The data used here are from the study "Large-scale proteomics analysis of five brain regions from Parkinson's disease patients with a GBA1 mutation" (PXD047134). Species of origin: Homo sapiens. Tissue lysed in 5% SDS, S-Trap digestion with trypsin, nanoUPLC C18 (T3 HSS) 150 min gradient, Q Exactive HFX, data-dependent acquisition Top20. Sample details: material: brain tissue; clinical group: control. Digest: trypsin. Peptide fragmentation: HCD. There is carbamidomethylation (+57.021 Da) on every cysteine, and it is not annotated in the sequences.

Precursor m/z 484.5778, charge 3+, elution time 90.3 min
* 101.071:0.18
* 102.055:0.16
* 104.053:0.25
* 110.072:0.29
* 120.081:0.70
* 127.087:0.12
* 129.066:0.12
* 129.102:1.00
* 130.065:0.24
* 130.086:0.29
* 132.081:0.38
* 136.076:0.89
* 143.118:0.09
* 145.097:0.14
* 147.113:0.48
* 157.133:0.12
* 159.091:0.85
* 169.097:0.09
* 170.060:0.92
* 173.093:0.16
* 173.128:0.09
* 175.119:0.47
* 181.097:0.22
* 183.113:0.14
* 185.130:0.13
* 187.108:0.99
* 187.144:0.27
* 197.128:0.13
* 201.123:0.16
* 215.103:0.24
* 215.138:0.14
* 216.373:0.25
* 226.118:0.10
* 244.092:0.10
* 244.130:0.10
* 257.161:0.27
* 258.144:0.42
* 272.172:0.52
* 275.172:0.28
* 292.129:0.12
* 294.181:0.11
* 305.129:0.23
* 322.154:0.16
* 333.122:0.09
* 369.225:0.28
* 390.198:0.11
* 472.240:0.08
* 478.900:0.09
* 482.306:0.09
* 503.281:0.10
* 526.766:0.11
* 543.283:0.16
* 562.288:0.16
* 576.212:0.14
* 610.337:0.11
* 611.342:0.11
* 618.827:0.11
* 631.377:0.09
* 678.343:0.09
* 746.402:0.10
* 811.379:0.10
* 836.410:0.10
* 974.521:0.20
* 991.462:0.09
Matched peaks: y1 = 147.113, y2 = 275.172, y3 = 390.198, y4 = 503.281, y5 = 631.377, y6 = 746.402, y8 = 974.521, y1-H2O = 129.102, y1-NH3 = 130.086, y2-H2O = 257.161, y2-NH3 = 258.144, y9-NH3++ = 543.283, b4-NH3 = 576.212, a2 = 322.154, precursor-NH3+++ = 478.900, int DLDK = 472.240, Imm-Q = 101.071, Imm-Y = 136.076, Imm-W = 159.091
Proposed sequence: WYQDLDKIDQK - secure, 99%
Modified residues: none; Elemental formula: C66H98N16O21; Theoretical neutral mass: 1450.7092 Da; Bonds covered: 7 of 10